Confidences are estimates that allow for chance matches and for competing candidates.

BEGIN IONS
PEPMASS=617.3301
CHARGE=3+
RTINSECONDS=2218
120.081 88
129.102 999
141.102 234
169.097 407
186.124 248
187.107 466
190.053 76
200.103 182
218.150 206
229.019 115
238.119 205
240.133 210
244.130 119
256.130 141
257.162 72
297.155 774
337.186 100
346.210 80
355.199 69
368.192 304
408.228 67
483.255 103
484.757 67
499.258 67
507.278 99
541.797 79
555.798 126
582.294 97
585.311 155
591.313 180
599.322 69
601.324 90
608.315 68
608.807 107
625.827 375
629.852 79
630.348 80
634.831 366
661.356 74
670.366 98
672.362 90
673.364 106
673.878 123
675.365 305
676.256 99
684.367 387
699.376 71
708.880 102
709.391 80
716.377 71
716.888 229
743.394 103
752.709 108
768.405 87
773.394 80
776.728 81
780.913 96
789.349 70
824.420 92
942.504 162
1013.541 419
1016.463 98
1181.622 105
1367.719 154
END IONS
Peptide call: KDQTKAQAAAPASVPAQAP [confident, 99%]
PTMs: none
Elemental formula: C79H132N24O27
Monoisotopic mass: 1848.9694 Da
Matched intensity: 53%
Cleavages seen: 11 of 18
Protein match: Large ribosomal subunit protein eL29 (RPL29, P47914)
Residues: 130-148
Protein's organism: Homo sapiens
Neutral mass: 1848.968 Da
Stretches of unproven order: K1-D2, Q3-K5, Q7-A9, P15-A16, A18-P19
Peak annotations:
mz,ion
169.097,y2-H2O
187.107,y2
238.119,PAS-H2O internal
240.133,AAP internal
244.130,b2
256.130,PAS internal
297.155,y3-H2O
355.199,PASV internal
368.192,y4-H2O
483.255,y5
507.278,b10++
555.798,b11++
591.313,b12++
601.324,b5
625.827,b13-H2O++
634.831,b13++
672.362,b6
675.365,b14-H2O++
684.367,b14++
768.405,b16++
942.504,b9
1013.541,b10
1181.622,b12
1367.719,b14

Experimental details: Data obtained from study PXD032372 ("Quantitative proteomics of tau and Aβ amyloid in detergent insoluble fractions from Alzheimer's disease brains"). Material from Homo sapiens was analysed. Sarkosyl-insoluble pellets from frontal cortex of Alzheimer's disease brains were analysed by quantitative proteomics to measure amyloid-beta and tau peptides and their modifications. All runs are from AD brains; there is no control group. Sample conditions: material: frontal cortex; clinical group: Alzheimer's disease. Peptides were generated by digestion with Lys-N. Instrument: Orbitrap Eclipse (fragmentation by HCD).